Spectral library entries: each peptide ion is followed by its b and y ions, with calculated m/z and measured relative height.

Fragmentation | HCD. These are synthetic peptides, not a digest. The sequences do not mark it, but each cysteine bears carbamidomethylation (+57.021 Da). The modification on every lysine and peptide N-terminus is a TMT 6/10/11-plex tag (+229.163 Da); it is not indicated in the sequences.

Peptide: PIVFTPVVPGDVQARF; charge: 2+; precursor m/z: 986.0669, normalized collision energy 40
BEGIN PEAKS
322.187 (5) <y2>,
327.223 (7) <b1>,
393.224 (4) <y3>,
440.307 (100) <b2>,
521.283 (7) <y4>,
539.375 (83) <b3>,
620.352 (92) <y5>,
686.444 (47) <b4>,
735.378 (7) <y6>,
787.492 (35) <b5>,
889.453 (23) <y8>,
983.613 (20) <b7>,
988.521 (10) <y9>,
1082.681 (9) <b8>,
1087.589 (4) <y10>,
1184.642 (43) <y11>,
1285.690 (18) <y12>,
1432.758 (15) <y13>,
1531.827 (9) <y14>
END PEAKS

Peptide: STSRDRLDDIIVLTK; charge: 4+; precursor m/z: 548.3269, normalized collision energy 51
BEGIN PEAKS
311.509 (15) <b6³⁺>,
317.202 (13) <b1>,
331.195 (6) <b4²⁺>,
349.203 (4) <b7³⁺>,
376.276 (59) <y1>,
387.546 (96) <b8³⁺>,
388.709 (17) <b5²⁺>,
418.250 (11) <b2>,
425.888 (100) <b9³⁺>,
463.583 (5) <b10³⁺>,
466.759 (10) <b6²⁺>,
477.323 (82) <y2>,
505.282 (6) <b3>,
523.301 (10) <b7²⁺>,
580.815 (30) <b8²⁺>,
590.407 (36) <y3>,
638.328 (49) <b9²⁺>,
661.383 (3) <b4>,
689.476 (11) <y4>,
694.870 (4) <b10²⁺>,
776.410 (8) <b5>
END PEAKS

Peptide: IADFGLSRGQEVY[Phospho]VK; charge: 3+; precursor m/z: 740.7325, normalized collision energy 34
BEGIN PEAKS
343.254 (38) <b1>,
376.276 (48) <y1>,
409.225 (4) <y4²⁺>,
414.291 (14) <b2>,
475.344 (16) <y2>,
529.318 (100) <b3>,
545.316 (32) <b8²⁺>,
573.827 (15) <b9²⁺>,
637.856 (37) <b10²⁺>,
644.337 (5) <y8²⁺>,
676.387 (7) <b4>,
687.853 (11) <y9²⁺>,
702.378 (64) <b11²⁺>,
718.374 (31) <y3>,
733.408 (20) <b5>,
744.395 (4) <y10²⁺>,
751.912 (14) <b12²⁺>,
772.905 (10) <y11²⁺>,
817.442 (25) <y4>,
846.440 (85) <y12²⁺>,
873.427 (10) <b13²⁺>,
903.953 (12) <y13²⁺>,
922.961 (8) <b14²⁺>,
933.524 (6) <b7>,
939.472 (27) <y14²⁺>,
946.485 (4) <y5>,
1131.565 (11) <y7>
END PEAKS

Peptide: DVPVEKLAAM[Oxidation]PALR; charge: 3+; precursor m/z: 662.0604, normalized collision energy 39
BEGIN PEAKS
175.119 (65) <y1>,
288.203 (5) <y2>,
345.197 (100) <b1>,
444.266 (67) <b2>,
456.293 (21) <y4>,
541.318 (6) <b3>,
563.847 (45) <b6²⁺>,
608.376 (5) <y9²⁺>,
620.389 (32) <b7²⁺>,
640.387 (61) <b4>,
655.908 (39) <b8²⁺>,
674.365 (1) <y6>,
691.426 (49) <b9²⁺>,
745.403 (4) <y7>,
764.944 (12) <b10²⁺>,
769.429 (12) <b5>,
770.958 (10) <y12²⁺>,
813.470 (1) <b11²⁺>,
820.492 (5) <y13²⁺>,
848.989 (4) <b12²⁺>,
858.487 (2) <y8>
END PEAKS

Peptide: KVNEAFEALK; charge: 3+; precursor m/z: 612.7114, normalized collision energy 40
BEGIN PEAKS
245.184 (1) <y2²⁺>,
294.218 (28) <b1²⁺>,
343.752 (16) <b2²⁺>,
376.276 (75) <y1>,
400.773 (42) <b3²⁺>,
465.295 (100) <b4²⁺>,
489.360 (36) <y2>,
500.813 (72) <b5²⁺>,
560.397 (38) <y3>,
574.347 (31) <b6²⁺>,
587.428 (12) <b1>,
638.869 (48) <b7²⁺>,
674.387 (21) <b8²⁺>,
686.497 (3) <b2>,
689.440 (25) <y4>,
730.929 (2) <b9²⁺>,
800.539 (6) <b3>,
836.508 (19) <y5>,
907.545 (12) <y6>,
929.582 (11) <b4>,
1000.619 (10) <b5>,
1036.588 (4) <y7>,
1147.688 (4) <b6>,
1150.631 (6) <y8>,
1249.699 (4) <y9>,
1276.730 (4) <b7>
END PEAKS

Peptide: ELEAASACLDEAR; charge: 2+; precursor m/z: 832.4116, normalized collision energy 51
BEGIN PEAKS
175.119 (80) <y1>,
246.156 (56) <y2>,
359.213 (100) <b1>,
375.199 (28) <y3>,
472.297 (37) <b2>,
490.226 (3) <y4>,
601.339 (77) <b3>,
603.310 (2) <y5>,
672.377 (47) <b4>,
743.414 (24) <b5>,
830.446 (11) <b6>,
901.483 (1) <b7>
END PEAKS

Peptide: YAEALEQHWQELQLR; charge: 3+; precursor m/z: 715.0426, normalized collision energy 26
BEGIN PEAKS
175.119 (15) <y1>,
288.203 (8) <y2>,
393.234 (3) <b1>,
416.262 (10) <y3>,
464.271 (2) <b2>,
486.767 (6) <y7²⁺>,
529.346 (20) <y4>,
555.296 (56) <y8²⁺>,
586.301 (100) <b8²⁺>,
593.313 (13) <b3>,
619.325 (29) <y9²⁺>,
658.388 (26) <y5>,
664.350 (25) <b4>,
679.341 (58) <b9²⁺>,
683.847 (7) <y10²⁺>,
740.389 (3) <y11²⁺>,
743.370 (29) <b10²⁺>,
775.907 (13) <y12²⁺>,
777.434 (26) <b5>,
786.447 (76) <y6>,
807.891 (33) <b11²⁺>,
864.433 (16) <b12²⁺>,
875.947 (4) <y14²⁺>,
906.477 (55) <b6>,
928.462 (18) <b13²⁺>,
972.526 (90) <y7>,
985.004 (13) <b14²⁺>,
1034.536 (54) <b7>,
1109.585 (24) <y8>,
1171.594 (7) <b8>,
1237.644 (4) <y9>,
1366.686 (2) <y10>
END PEAKS